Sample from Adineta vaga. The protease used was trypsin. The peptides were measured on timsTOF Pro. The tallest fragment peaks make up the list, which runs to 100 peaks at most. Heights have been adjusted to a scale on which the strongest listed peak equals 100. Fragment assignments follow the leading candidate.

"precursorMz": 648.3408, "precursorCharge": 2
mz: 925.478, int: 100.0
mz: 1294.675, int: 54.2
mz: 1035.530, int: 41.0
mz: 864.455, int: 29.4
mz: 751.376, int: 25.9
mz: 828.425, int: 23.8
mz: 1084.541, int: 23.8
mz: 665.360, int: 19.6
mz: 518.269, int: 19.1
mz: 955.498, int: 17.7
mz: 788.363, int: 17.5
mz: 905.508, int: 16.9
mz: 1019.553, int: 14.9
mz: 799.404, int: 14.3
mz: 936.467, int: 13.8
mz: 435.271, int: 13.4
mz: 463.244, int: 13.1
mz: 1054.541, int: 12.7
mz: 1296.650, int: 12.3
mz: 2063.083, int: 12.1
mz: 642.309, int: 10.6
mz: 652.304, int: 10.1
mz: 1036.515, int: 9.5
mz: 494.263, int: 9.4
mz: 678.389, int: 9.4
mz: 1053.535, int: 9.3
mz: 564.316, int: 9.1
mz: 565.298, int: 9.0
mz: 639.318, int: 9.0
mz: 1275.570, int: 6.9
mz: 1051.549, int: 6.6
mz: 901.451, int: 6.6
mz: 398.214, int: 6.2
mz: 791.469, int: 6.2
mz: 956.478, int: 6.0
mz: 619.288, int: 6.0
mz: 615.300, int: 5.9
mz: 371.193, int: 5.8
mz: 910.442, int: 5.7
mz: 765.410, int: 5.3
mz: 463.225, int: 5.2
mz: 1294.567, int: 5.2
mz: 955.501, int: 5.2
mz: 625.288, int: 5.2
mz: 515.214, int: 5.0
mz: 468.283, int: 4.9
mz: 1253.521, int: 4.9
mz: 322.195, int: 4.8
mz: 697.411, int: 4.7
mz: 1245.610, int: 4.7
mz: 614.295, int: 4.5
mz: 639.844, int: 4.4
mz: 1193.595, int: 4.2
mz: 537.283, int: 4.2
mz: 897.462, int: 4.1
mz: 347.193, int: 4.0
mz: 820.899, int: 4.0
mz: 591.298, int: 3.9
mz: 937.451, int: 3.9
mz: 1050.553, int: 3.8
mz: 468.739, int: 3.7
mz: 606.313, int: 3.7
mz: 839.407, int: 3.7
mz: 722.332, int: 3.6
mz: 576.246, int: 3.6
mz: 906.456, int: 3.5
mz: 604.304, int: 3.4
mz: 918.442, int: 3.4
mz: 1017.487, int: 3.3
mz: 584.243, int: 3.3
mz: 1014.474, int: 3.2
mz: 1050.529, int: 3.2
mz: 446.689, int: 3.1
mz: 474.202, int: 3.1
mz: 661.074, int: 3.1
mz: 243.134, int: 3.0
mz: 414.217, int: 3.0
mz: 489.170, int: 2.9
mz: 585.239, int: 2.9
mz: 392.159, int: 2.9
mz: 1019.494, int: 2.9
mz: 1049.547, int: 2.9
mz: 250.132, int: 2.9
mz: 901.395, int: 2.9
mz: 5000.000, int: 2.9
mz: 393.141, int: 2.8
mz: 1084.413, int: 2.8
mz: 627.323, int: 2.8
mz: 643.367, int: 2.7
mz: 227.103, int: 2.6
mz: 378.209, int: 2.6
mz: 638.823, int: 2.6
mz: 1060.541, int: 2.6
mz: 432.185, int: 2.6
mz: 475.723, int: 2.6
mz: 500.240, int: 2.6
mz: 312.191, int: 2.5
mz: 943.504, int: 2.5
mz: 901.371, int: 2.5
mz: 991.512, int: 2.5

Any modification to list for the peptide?
No, none to report.

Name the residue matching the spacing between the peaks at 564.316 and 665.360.
Peak-to-peak difference 101.044; matches threonine (T), residue mass 101.048.

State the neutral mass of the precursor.
In daltons, 1294.667, from (m/z − 1.00728) × 2.

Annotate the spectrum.
* 435.27 = y3
* 564.32 = y4
* 665.36 = y5
* 828.43 = y6
* 925.48 = y7
* 463.24 = y7(2+)
* 1053.54 = y8
* 243.13 = b2
* 371.19 = b3
* 1035.53 = y8-H2O
* 1036.52 = y8-NH3
* 518.27 = y8-H2O(2+)
* 956.48 = b8-H2O

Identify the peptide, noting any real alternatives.
IEQPYTEIFR
Probability correct: 99%
Other candidates: -

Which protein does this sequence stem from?
Tubulin--tyrosine ligase-like protein 12 SET-like domain-containing protein (EDS130_LOCUS11679, A0A814BJ91, Adineta ricciae), residues 213 to 222; the same sequence is also encoded elsewhere (other genes: 1).

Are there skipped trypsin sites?
No missed cleavages.